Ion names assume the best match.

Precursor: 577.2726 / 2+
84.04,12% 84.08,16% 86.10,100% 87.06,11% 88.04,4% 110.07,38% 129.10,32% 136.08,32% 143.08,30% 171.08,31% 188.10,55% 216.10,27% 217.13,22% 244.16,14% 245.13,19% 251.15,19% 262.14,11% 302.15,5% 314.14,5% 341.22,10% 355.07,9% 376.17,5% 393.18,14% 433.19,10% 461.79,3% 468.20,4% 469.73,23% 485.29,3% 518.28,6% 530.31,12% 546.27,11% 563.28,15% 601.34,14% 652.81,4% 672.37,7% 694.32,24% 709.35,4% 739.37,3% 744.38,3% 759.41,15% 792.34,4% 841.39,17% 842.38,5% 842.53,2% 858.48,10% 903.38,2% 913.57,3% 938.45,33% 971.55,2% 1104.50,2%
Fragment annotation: y2 +DK 262.14, y3 +M 393.18, y5 +GI 563.28, y6 +M 694.32, y7 +F 841.39, y8 +P 938.45, y8²⁺ 469.73, b2 +NT 216.10, y1-H2O 129.10, a1 87.06, a2 188.10, int PF-CO 217.13, int PF 245.13, int MGI 302.15, int PFM 376.17, int PFMG 433.19, int PFMGI 546.27, K-NH3 immonium 84.08, L/I immonium 86.10, D immonium 88.04
Matches:
  NTPFMGIMDK (firm)
Monoisotopic mass: 1152.5308 Da
Precursor error: -0.1 ppm
Intensity explained: 60%
Bond coverage: 6 of 9
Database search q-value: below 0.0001
Protein match: Protein TANC1 (Tanc1, Q0VGY8)
Precursor neutral mass: 1152.531 Da
Residues whose order the peaks leave open: N1-T2, G6-I7, D9-K10
Further peaks fit a co-eluting peptide: VASVSQNAIVSAAGNIAR/3 at m/z 576.65, with y5 530.31, y6 601.34, y7 672.37, y8 759.41, y9 858.48

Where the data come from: The sample comes from Mus musculus. Nuclear extracts from 50 million cells, sonication and Benzonase digestion, overnight GFP-trap magnetic agarose immunoprecipitation, five washes. Sample details: material: nuclear extract; extract: GFP-trap immunoprecipitate. Digested with trypsin. The instrument was Q Exactive HF-X, and the fragmentation method was HCD.